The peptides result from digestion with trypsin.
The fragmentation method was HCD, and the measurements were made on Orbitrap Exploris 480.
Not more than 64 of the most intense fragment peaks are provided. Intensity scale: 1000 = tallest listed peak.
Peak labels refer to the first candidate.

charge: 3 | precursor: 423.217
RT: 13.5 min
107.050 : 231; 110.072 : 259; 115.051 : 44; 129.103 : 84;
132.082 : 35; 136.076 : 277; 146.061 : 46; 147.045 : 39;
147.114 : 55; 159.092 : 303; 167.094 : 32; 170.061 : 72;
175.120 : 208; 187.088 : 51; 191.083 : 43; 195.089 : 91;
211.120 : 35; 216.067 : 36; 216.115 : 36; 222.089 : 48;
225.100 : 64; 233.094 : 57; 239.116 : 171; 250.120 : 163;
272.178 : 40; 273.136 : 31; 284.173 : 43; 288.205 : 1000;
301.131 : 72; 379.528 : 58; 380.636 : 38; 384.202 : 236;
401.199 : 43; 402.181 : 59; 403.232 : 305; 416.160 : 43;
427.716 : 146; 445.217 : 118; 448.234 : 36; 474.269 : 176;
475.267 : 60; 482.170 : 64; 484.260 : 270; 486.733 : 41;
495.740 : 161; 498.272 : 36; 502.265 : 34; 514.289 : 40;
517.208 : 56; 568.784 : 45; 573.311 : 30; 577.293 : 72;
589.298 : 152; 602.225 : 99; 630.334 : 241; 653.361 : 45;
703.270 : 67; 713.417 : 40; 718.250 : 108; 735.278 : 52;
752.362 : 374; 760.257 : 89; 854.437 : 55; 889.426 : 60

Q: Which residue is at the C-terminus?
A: It is arginine (R).

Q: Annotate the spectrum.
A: y(1) +R 175.120; y(5) 573.311; y(6) +G 630.334; y(7) 2+ +H 384.202; y(8) +S 854.437; y(8) 2+ 427.716; y(9) 2+ +L 484.260; y(10) 2+ +W 577.293; b(2) +GG 115.051; b(3) +W 301.131; y(10)-NH3 2+ 568.784; a(3) 273.136; immonium H 110.072; immonium W 159.092

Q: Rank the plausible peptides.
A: GGWLSHGQGVNR
Probability: 0.99
Probably co-isolated: NYTHYDADIR (3+, m/z 423.20): y(2) 288.205; y(3) 403.232; y(4) 474.269; y(5) 589.298; y(6) 752.362; y(7) 889.426